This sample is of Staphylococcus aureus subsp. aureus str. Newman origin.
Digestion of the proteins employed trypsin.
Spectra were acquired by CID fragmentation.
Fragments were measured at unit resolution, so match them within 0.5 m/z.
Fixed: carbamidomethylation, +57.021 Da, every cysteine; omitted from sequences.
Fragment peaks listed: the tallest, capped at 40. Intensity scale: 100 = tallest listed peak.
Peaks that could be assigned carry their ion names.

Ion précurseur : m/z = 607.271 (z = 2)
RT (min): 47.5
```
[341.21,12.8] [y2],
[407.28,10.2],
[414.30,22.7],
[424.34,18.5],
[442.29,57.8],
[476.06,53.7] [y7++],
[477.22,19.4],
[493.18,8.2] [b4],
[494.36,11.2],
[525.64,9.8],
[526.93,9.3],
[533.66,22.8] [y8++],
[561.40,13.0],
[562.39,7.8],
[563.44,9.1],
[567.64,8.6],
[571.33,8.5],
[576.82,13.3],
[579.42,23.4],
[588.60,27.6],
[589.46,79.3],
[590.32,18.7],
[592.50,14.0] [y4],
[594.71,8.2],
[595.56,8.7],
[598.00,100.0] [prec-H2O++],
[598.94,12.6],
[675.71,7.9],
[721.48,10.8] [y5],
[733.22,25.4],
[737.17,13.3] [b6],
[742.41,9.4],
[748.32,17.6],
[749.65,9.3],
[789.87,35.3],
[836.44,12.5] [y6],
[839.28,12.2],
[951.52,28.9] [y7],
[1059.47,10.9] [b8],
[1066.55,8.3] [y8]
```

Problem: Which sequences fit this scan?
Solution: FDDDEDK[Label:13C(6)15N(2)]WK[Label:13C(6)15N(2)]
Chance of being right: 99%

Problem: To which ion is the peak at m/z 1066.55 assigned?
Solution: m/z 1066.55 is y8: the last 8 residues (DDDEDKWK), charge 1+.

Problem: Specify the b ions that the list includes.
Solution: b4, b6 and b8.